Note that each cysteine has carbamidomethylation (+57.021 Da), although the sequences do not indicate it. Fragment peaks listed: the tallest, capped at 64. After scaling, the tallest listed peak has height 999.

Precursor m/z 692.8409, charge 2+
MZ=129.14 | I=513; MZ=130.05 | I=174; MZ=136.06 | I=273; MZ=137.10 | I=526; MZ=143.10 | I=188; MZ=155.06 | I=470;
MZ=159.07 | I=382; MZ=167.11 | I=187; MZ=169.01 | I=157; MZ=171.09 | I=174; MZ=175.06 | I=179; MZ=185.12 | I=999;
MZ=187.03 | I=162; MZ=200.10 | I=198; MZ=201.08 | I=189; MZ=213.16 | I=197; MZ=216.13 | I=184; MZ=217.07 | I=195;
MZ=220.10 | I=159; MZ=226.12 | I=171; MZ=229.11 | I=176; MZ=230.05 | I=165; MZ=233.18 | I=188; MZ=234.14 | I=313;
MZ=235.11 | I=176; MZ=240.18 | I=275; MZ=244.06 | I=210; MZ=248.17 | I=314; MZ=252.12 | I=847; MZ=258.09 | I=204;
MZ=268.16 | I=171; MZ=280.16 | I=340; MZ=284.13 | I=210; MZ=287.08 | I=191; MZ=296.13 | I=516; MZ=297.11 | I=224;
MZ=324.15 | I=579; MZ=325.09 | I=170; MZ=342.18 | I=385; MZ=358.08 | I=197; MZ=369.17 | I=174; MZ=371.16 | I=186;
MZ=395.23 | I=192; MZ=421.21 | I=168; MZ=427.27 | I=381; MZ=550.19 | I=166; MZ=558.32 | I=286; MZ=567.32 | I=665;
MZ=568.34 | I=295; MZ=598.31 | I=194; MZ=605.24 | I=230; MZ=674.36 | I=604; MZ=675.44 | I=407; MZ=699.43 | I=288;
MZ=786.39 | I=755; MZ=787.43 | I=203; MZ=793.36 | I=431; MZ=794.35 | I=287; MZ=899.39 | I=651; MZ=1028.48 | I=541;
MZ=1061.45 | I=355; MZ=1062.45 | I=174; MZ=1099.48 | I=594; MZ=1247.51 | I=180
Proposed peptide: HWNSFDTQTLK[Label:13C(6)15N(2)]
Confidence: very strong
Modified residues: a heavy SILAC label on K11
Formula: C56[13C]6H89N15[15N]2O19
Backbone bonds with an ion: 6 of 10
Taxon: Homo sapiens
Order not fixed by the main ion series: N3-D6, T7-Q8
Explained peaks:
ion	m/z
y(1)	155.06
y(2)	268.16
y(3)	369.17
y(5)	598.31
y(9)	1061.45
y(10)	1247.51
b(2)	324.15
y(1)-H2O	137.10
b(3)-NH3	421.21
b(9)-H2O	1099.48
a(2)	296.13
immonium W	159.07
y(9) iso1	1062.45

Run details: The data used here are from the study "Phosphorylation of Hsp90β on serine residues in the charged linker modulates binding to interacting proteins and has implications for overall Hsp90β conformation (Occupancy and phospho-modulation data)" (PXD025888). The sample analysed here came from Homo sapiens. Data acquired on Orbitrap Fusion. Expect fragment mass errors of up to 0.5 m/z.